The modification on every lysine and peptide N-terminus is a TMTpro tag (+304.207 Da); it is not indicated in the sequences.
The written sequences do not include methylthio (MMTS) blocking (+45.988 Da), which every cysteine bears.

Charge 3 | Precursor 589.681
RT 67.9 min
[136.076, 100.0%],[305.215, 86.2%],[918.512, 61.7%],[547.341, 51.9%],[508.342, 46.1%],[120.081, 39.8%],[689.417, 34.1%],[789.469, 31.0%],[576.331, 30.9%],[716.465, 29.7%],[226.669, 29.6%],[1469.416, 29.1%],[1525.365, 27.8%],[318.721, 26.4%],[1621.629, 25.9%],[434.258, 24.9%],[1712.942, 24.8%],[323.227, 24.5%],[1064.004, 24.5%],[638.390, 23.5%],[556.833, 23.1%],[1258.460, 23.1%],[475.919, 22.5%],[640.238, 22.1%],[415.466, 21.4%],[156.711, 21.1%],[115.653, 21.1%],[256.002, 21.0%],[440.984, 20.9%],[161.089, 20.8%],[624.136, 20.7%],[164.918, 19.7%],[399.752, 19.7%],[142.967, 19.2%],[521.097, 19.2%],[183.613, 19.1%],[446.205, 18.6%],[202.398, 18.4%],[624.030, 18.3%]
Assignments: y2 508.342 | b1 434.258 | b2 547.341 | b4 789.469 | b5 918.512 | cleaved tag 305.215
Sequences that fit:
* ELLEEVLEGK 0.99
PTMs: only the fixed ones | Molecular formula: C67[13C]14H137N13[15N]4O25 | Calculated mass: 1766.0323 Da | Explained intensity: 26% | Bonds covered: 5 of 9 | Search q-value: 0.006 | Organism: Homo sapiens | Order not shown by the fragments: L3-E4, V6-E8, G9-K10

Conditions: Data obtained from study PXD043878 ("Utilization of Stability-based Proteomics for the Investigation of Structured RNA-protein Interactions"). The sample was taken from Homo sapiens. Sample conditions: strain: LNCaP; material: nuclear lysate. Enzyme: trypsin. Recorded with HCD fragmentation (instrument: Orbitrap Exploris 480).